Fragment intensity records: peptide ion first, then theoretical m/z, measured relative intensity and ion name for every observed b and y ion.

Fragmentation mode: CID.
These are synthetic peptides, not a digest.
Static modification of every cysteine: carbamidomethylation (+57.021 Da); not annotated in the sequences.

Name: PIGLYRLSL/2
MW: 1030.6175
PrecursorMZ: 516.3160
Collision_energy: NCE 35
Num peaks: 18
211.144 17 b2
219.134 2 y2
268.166 8 b3
350.711 2 b6++
381.250 8 b4
382.737 1 y6++
407.253 2 b7++
450.769 14 b8++
467.790 3 y8++
488.319 8 y4
544.313 2 b5
651.382 27 y5
700.414 2 b6
764.466 5 y6
813.498 3 b7
821.488 100 y7
900.530 3 b8
934.572 8 y8

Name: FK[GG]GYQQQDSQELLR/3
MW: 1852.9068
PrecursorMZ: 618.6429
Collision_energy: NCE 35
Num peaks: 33
175.119 3 y1
288.203 23 y2
329.698 4 y5++
369.682 19 b5++
373.214 11 y6++
390.214 20 b2
401.287 26 y3
430.727 3 y7++
433.711 54 b6++
447.235 2 b3
494.757 21 y8++
497.741 84 b7++
530.330 39 y4
555.254 81 b8++
558.786 27 y9++
598.770 24 b9++
610.298 13 b4
658.388 28 y5
662.799 20 b10++
704.347 5 y11++
727.321 16 b11++
732.857 15 y12++
738.357 44 b5
745.420 59 y6
783.863 21 b12++
840.405 44 b13++
853.926 2 y13++
860.447 100 y7
866.416 21 b6
988.506 35 y8
994.474 5 b7
1109.501 2 b8
1116.564 4 y9

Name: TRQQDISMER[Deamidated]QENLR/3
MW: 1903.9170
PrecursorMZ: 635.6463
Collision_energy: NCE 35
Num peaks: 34
258.156 2 b2
288.203 14 y2
315.154 1 b5++
330.177 5 y5++
371.696 8 b6++
386.215 1 b3
402.246 26 y3
408.720 8 y6++
415.212 10 b7++
473.241 6 y7++
480.732 11 b8++
514.273 7 b4
531.289 48 y4
538.761 14 y8++
545.253 36 b9++
582.277 18 y9++
623.796 100 b10++
629.300 11 b5
659.347 58 y5
687.825 17 b11++
696.333 2 y11++
742.384 35 b6
752.346 20 b12++
809.368 19 b13++
816.432 17 y6
824.391 2 y13++
829.416 26 b7
865.910 26 b14++
945.475 12 y7
960.457 17 b8
1076.515 3 y8
1089.499 10 b9
1163.547 5 y9
1246.584 2 b10

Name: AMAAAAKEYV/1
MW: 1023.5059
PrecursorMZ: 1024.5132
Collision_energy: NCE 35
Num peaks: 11
345.159 1 b4
416.196 6 b5
487.233 20 b6
538.287 13 y4
609.324 14 y5
615.328 9 b7
680.361 6 y6
744.371 70 b8
751.398 4 y7
822.436 6 y8
907.434 100 b9

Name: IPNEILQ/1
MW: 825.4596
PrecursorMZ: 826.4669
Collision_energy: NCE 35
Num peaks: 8
260.160 1 y2
325.187 2 b3
373.245 1 y3
454.230 52 b4
567.314 100 b5
616.330 1 y5
680.398 81 b6
713.383 19 y6